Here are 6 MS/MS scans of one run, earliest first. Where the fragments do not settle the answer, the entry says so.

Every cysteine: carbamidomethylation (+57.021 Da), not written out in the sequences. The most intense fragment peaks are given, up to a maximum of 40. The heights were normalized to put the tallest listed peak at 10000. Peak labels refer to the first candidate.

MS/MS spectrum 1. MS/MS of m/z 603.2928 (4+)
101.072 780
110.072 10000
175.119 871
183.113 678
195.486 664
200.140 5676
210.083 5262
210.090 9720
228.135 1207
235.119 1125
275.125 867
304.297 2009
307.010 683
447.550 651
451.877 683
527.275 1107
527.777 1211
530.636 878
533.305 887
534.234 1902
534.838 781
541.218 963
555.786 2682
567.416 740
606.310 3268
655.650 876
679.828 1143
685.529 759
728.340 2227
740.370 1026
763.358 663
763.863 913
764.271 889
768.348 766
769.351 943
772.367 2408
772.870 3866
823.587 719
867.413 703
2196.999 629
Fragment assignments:
175.12: y(1)
533.31: y(5)
527.28: y(10)++
555.79: y(11)++
606.31: y(12)++
679.83: y(13)++
772.37: y(16)++
655.65: y(20)+++
728.34: y(22)+++
228.14: b(2)
768.35: b(7)
867.41: b(8)
740.37: y(16)-CH4SO++
763.36: y(16)-H2O++
200.14: a(2)
101.07: imm(Q)
110.07: imm(H)
527.78: y(10)++ isotope
763.86: y(16)-H2O++ isotope
772.87: y(16)++ isotope
Best match: NISMHNAVGGAM[Oxidation]TGPGTHQLSSAR
Match probability: 90%
Formula: C97H160N34O34S2
Taxon: Homo sapiens
Observed mass: 2409.142 Da

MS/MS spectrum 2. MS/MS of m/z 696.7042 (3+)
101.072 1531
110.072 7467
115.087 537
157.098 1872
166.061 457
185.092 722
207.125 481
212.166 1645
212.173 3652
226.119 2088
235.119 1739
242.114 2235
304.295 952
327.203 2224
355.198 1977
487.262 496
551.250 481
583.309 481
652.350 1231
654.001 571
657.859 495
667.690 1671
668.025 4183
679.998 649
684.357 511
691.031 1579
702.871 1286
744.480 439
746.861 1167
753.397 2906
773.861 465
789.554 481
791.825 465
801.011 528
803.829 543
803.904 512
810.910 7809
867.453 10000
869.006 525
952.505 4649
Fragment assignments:
652.35: y(11)++
702.87: y(12)++
753.40: y(13)++
810.91: y(14)++
867.45: y(15)++
952.51: y(17)++
667.69: y(18)+++
185.09: b(2)
242.11: b(3)
355.20: b(4)
583.31: b(6)
684.36: b(7)
157.10: a(2)
327.20: a(4)
691.03: prec-NH3+++
487.26: internal TTQR
101.07: imm(Q)
Best match: SPGLLDTTPIRGSCTTQRK
Match probability: 90%
Formula: C86H150N28O30S
Taxon: Homo sapiens
Observed mass: 2087.091 Da

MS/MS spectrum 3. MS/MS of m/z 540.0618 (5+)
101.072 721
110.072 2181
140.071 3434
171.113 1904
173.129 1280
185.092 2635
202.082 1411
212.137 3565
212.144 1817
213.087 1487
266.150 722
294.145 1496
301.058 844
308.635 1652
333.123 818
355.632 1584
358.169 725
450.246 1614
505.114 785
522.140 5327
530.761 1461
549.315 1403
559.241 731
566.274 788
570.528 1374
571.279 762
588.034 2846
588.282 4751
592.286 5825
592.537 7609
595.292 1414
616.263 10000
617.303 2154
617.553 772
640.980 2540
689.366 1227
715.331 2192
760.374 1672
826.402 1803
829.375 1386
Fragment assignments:
559.24: y(4)
616.26: y(5)
308.64: y(5)++
715.33: y(6)
358.17: y(6)++
829.38: y(7)
595.29: y(16)+++
640.98: y(17)+++
760.37: y(20)+++
826.40: y(15)-H2O++
213.09: b(2)-H2O
333.12: internal SNM
101.07: imm(Q)
110.07: imm(H)
Best match: ETVSNMIHNRPSLASQTNVGSHCR with an M+1 precursor
Match probability: 30%
Next best: ETVSN[Deamidated]MIHNRPSLASQTNVGSHCR (prob. 25%); ETVSNMIHN[Deamidated]RPSLASQTNVGSHCR (prob. 20%); ETVSNMIHNRPSLASQ[Deamidated]TNVGSHCR (prob. 10%)
Taxon: Homo sapiens
Observed mass: 2695.273 Da (M+1 peak)

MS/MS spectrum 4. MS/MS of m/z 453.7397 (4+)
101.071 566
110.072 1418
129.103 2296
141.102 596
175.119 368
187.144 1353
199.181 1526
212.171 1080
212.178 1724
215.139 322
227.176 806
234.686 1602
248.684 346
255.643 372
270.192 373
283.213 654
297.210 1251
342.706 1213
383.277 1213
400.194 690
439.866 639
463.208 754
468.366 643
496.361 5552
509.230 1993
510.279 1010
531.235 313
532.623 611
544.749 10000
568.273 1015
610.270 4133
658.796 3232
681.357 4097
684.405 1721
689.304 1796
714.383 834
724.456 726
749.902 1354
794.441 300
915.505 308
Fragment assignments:
175.12: y(1)
463.21: y(3)
689.30: y(5)
509.23: y(8)++
544.75: y(9)++
610.27: y(10)++
658.80: y(11)++
270.19: b(2)
383.28: b(3)
496.36: b(4)
248.68: b(4)++
297.21: b(5)++
724.46: b(6)
468.37: a(4)
199.18: internal IL-CO
227.18: internal IL
400.19: internal AGRD
101.07: imm(Q)
Best match: IRILPMAGRDPECQR
Match probability: 99%
Formula: C75H130N26O22S2
Taxon: Homo sapiens
Observed mass: 1810.930 Da

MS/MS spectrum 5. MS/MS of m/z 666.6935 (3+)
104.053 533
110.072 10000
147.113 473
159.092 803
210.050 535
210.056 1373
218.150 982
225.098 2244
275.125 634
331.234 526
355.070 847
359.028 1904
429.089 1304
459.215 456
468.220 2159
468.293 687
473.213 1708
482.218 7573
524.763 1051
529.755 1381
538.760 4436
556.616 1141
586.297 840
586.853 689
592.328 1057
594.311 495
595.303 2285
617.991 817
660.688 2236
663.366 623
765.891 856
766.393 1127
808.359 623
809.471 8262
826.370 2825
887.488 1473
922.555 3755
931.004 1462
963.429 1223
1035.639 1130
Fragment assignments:
147.11: y(1)
218.15: y(2)
331.23: y(3)
468.29: y(4)
809.47: y(7)
922.56: y(8)
1035.64: y(9)
586.85: y(10)++
887.49: y(16)++
931.00: y(17)++
225.10: b(2)
826.37: b(8)
963.43: b(9)
482.22: b(9)++
538.76: b(10)++
595.30: b(11)++
765.89: b(14)++
808.36: b(8)-H2O
473.21: b(9)-H2O++
529.76: b(10)-H2O++
586.30: b(11)-H2O++
660.69: prec-H2O+++
592.33: internal PLMHL
663.37: internal PLMHLA
104.05: imm(M)
110.07: imm(H)
766.39: b(14)++ isotope
Best match: HSAQLSSDHIIPLMHLAK
Match probability: 99%
Formula: C88H144N26O25S
Taxon: Homo sapiens
Observed mass: 1997.059 Da

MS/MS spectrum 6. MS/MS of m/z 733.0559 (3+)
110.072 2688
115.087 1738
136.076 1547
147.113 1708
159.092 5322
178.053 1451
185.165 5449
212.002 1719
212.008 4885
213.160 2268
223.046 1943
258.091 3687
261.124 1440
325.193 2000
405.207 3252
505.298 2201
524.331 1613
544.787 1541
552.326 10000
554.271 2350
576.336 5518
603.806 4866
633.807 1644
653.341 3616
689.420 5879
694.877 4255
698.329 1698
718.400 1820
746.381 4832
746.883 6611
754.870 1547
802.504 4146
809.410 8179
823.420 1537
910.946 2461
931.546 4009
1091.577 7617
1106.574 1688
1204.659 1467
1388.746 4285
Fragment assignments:
147.11: y(1)
505.30: y(5)
576.34: y(6)
689.42: y(7)
802.50: y(8)
931.55: y(9)
1091.58: y(10)
1204.66: y(11)
1388.75: y(13)
694.88: y(13)++
823.42: y(15)++
552.33: b(6)
325.19: b(7)++
809.41: b(8)
405.21: b(8)++
1106.57: b(11)
633.81: b(12)++
698.33: b(13)++
754.87: b(14)++
544.79: b(11)-H2O++
524.33: a(6)
258.09: internal PC
Best match: AGRGPLPCPSLCELLASTAVK
Match probability: 99%
Formula: C94H161N27O29S2
Taxon: Homo sapiens
Observed mass: 2196.146 Da

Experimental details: Taxonomy: Homo sapiens. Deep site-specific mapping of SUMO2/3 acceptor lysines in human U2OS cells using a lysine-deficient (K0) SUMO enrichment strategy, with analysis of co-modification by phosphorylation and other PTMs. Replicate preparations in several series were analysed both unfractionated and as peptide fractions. Cleavage enzyme: trypsin. These are HCD spectra.